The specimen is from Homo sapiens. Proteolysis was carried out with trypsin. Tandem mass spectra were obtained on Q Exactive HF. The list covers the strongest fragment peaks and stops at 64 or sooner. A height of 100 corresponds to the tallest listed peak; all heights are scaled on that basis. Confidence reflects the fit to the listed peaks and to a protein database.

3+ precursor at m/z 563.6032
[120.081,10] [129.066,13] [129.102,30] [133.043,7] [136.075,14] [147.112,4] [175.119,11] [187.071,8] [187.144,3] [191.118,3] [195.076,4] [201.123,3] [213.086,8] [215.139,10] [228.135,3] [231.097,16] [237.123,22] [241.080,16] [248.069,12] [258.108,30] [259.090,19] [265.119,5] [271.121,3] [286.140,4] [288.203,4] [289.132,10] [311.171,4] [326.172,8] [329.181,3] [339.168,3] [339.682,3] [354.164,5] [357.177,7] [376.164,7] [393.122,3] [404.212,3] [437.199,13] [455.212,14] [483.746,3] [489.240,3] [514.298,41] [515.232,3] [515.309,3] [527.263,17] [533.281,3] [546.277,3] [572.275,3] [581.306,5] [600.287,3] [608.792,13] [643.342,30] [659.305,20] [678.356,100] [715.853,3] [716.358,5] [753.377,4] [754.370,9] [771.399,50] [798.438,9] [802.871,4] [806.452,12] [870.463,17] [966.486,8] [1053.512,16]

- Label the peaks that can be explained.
  imm. C(cam) = 133.043, imm. Y = 136.075, y1 = 175.119, internal-IT-CO = 187.144, internal-IT = 215.139, a2 = 231.097, internal-TY-CO = 237.123, b2-H2O = 241.080, internal-SC(cam) = 248.069, b2 = 259.090, internal-TY = 265.119, internal-C(cam)K = 289.132, y6²⁺ = 339.682, b3-H2O = 354.164, internal-SC(cam)K = 376.164, b4-H2O = 455.212, y8²⁺ = 483.746, y9²⁺ = 527.263, y5 = 581.306, y10-NH3²⁺ = 600.287, y10²⁺ = 608.792, y6 = 678.356, y12²⁺ = 715.853, y12²⁺ M+1 = 716.358, y7 = 806.452, y8 = 966.486, y9 = 1053.512

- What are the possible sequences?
  EEITYSC(cam)KPGYVSR
Confidence in the match: 0.99

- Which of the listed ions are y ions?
  y1, y5, y6, y7, y8, y9, y10 and y12.

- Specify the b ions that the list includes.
  b2.

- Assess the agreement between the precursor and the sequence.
  Theoretical m/z = 563.6031, thus error = +0.1 ppm.

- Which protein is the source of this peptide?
  Beta-2-glycoprotein 1 (APOH, P02749), residues 45 to 58.